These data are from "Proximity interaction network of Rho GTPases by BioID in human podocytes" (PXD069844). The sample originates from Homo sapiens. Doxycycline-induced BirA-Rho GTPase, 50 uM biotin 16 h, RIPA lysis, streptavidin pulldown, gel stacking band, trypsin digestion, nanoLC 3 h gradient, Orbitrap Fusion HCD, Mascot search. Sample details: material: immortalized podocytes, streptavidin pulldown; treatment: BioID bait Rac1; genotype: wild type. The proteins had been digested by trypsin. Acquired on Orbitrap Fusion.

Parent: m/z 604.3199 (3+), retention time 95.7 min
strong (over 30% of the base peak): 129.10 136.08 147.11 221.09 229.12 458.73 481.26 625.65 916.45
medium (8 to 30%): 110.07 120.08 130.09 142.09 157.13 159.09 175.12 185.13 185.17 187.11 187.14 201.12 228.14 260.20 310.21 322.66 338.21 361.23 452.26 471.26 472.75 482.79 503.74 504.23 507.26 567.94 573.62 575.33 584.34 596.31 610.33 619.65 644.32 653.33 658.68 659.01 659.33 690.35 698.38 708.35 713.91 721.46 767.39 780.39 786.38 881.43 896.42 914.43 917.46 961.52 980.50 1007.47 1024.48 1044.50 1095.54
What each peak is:
147.11: y1
507.26: y4
644.32: y5
322.66: y5(2+)
471.26: b4
584.34: b5
698.38: b6
129.10: y1-H2O
130.09: y1-NH3
110.07: H immonium
159.09: W immonium
Possible sequences: {"K[Carboxymethyl]GQVINLDQLHSSWK": 0.40}